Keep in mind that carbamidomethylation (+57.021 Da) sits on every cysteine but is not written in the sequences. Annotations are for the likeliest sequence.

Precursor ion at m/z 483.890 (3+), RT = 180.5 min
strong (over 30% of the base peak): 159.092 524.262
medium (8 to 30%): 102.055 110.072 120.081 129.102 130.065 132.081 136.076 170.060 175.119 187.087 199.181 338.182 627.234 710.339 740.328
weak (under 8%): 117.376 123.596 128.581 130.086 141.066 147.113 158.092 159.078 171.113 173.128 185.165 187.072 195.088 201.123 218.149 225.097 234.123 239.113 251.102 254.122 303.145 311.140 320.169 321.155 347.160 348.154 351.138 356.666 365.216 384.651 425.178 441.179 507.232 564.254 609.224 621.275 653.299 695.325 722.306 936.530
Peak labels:
- 175.119: y(1) +R
- 338.182: y(2) +Y
- 524.262: y(3) +W
- 710.339: y(4) +W
- 187.072: b(2) +AD
- 425.178: b(4) +TH
- 627.234: b(6) +SD
- 740.328: b(7) +L
- 158.092: y(1)-NH3
- 320.169: y(2)-H2O
- 321.155: y(2)-NH3
- 507.232: y(3)-NH3
- 254.122: y(3)-NH3(2+)
- 347.160: y(4)-NH3(2+)
- 609.224: b(6)-H2O
- 722.306: b(7)-H2O
- 159.078: a(2)
- 225.097: int HS
- 239.113: int TH
- 110.072: immonium H
- 136.076: immonium Y
- 159.092: immonium W
Candidates, best first:
1. ADTHSDLWWYR (prob. 0.99)
Calculated monoisotopic mass: 1448.6473 Da
Cleavages seen: 7 of 10
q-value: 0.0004
Neutral mass: 1448.648 Da
Stretches of unproven order: A1-D2, T3-H4, S5-D6

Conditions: Source organism: Trichoplax sp. H2. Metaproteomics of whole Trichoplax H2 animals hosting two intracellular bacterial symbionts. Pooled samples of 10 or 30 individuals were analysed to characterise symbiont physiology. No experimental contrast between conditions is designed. Sample conditions: material: whole animals. The sample was digested using trypsin. Fragmentation was carried out by HCD, with Q Exactive as the instrument.